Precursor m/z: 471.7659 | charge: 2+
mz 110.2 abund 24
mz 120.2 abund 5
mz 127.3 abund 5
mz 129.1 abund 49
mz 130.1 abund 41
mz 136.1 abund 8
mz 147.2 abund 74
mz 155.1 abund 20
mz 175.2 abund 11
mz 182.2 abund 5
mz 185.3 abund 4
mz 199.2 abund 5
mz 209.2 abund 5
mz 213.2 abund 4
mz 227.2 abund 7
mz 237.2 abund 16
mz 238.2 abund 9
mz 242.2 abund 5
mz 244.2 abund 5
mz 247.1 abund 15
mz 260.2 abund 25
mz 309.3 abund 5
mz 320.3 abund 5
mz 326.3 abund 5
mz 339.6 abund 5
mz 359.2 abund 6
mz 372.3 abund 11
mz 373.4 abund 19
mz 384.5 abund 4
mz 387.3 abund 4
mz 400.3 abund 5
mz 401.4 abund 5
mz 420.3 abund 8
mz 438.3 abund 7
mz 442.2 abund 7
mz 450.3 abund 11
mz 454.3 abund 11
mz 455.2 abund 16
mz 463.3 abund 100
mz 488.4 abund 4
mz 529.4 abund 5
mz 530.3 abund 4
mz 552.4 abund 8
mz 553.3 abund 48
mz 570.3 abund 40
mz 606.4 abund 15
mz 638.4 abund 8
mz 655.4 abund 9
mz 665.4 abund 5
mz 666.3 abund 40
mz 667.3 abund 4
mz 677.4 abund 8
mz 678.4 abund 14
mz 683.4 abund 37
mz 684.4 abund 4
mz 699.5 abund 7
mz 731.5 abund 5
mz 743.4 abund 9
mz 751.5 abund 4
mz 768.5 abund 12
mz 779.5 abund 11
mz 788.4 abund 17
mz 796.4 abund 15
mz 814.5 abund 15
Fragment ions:
127.3 a1
129.1 y1-H2O
147.2 y1
155.1 b1
242.2 y2-H2O
260.2 y2
326.3 b3
373.4 y3
438.3 b4-NH3
455.2 b4
488.4 y4
553.3 b5-NH3
570.3 b5
655.4 a6
665.4 b6-H2O
666.3 b6-NH3
667.3 b6-NH3 isotope
683.4 b6
684.4 b6 isotope
731.5 y6
779.5 b7-NH3
788.4 y7
796.4 b7
Likeliest peptide: (+26)-KGNEDLLK
ID confidence: 90%
Also possible: nothing close
Modified residues: an acetaldehyde adduct on the N-terminus
Calculated monoisotopic mass: 941.5182 Da
Bonds covered: 7 of 7
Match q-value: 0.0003
Precursor neutral mass: 941.517 Da
Order taken from the database: none

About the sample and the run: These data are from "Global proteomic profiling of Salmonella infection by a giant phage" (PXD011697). The sample was prepared from Salmonella phage SPN3US. Recorded for this sample: material: cells; medium: M9CA medium with glucose. Proteins were cut into peptides with trypsin. The spectra were recorded on Orbitrap Fusion Lumos. Fragment tolerance: 0.5 m/z.